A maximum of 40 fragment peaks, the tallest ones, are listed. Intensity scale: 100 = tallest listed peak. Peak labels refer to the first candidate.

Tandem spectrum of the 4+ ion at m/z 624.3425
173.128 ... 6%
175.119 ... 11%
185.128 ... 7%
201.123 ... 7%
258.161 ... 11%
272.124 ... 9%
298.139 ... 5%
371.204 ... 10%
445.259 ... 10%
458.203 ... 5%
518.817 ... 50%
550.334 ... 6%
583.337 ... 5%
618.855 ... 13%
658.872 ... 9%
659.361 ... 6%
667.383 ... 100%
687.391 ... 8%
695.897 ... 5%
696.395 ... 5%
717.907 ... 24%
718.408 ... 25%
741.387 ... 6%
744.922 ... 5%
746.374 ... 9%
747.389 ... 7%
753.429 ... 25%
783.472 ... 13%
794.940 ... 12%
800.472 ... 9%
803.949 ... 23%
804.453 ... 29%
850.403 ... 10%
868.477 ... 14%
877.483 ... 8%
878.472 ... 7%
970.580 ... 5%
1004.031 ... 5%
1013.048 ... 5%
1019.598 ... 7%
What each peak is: 175.119 y1; 783.472 y7; 518.817 y9²⁺; 583.337 y10²⁺; 618.855 y11²⁺; 667.383 y12²⁺; 445.259 y12³⁺; 717.907 y13²⁺; 753.429 y14²⁺; 803.949 y15²⁺; 877.483 y16²⁺; 1013.048 y19²⁺; 185.128 b2; 371.204 b3; 741.387 b7; 1019.598 y9-NH3; 658.872 y12-NH3²⁺; 794.940 y15-H2O²⁺; 868.477 y16-H2O²⁺; 1004.031 y19-H2O²⁺; 272.124 internal VGD; 298.139 internal PAE; 458.203 internal WVGD; 718.408 y13²⁺+i; 804.453 y15²⁺+i
Candidates:
- LAWVGDVFTATPAEPRPLTSPLR 0.99
Mods: none
Calculated monoisotopic mass: 2493.3380 Da
Explained intensity: 80%
Backbone bonds with an ion: 13 of 22
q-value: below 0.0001
Neutral mass: 2493.341 Da
Order not shown by the fragments: L1-A2, G5-V7, P15-R16, P17-L22

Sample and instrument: The sample was sourced from Homo sapiens. Experimental condition: strain: HEK293T; material: cells; treatment: paclitaxel (mitotic arrest); time: mitosis; medium: DMEM with 10% fetal bovine serum; extract: anti-FLAG immunoprecipitation, in-gel digest. The enzyme used for digestion was trypsin. The peptide ions were fragmented by HCD; the mass spectrometer was Q Exactive HF.